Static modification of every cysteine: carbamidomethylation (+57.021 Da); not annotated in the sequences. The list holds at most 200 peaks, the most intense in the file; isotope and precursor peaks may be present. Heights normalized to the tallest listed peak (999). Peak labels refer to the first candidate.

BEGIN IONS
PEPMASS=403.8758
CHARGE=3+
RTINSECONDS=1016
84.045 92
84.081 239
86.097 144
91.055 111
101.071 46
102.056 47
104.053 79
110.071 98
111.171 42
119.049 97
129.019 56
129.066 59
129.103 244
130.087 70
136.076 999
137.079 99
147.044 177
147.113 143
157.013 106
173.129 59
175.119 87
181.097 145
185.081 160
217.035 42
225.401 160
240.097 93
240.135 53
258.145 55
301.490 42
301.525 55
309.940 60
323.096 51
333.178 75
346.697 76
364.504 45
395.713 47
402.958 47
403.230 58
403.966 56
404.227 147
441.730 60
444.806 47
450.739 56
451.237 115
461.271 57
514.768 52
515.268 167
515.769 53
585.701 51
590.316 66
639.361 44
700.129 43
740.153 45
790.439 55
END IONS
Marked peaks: 147.113 y1, 333.178 y3, 461.271 y4, 590.316 y5, 790.439 y7, 395.713 y7^2, 129.103 y1-H2O, 130.087 y1-NH3, 258.145 y2-H2O, 450.739 y8-H2O^2, 451.237 y8-NH3^2, 514.768 y9-H2O^2, 515.268 y9-NH3^2, 84.045 E-H2O immonium, 84.081 K-NH3 immonium, 86.097 L/I immonium, 101.071 Q immonium, 102.056 E immonium, 136.076 Y immonium, 137.079 Y immonium 13C, 515.769 y9-NH3^2 13C
Putative IDs:
- YQQSLEKGEK [very high, 98%]
Monoisotopic mass: 1208.6037 Da
Observed mass: 1208.606 Da
Stretches of unproven order: Y1-Q3, S4-L5, G8-E9

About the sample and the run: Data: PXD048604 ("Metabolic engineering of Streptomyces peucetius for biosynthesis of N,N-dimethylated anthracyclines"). Sample from Streptomyces peucetius subsp. caesius. Digestion: trypsin. Peptides were fragmented with HCD and the spectra were recorded on Q Exactive HF.